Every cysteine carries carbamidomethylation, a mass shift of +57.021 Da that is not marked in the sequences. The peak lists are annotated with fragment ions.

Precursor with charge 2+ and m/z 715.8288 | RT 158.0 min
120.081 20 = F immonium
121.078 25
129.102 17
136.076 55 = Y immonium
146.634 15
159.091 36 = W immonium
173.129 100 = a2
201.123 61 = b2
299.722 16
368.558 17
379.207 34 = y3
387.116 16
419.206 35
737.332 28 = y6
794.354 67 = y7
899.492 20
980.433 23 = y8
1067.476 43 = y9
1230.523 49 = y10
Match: TVYSWGWGDFGR [high, 99%]
Elemental formula: C68H87N17O18 | Calculated mass: 1429.6415 Da | Error: +1.1 ppm | Measured neutral mass: 1429.643 Da | Residues the ladder does not order: T1-V2, W7-D9, F10-R12

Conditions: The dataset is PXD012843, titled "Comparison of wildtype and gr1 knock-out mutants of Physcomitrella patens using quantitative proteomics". The sample was sourced from Physcomitrium patens. The proteins had been digested by trypsin. These are HCD spectra acquired on Q Exactive.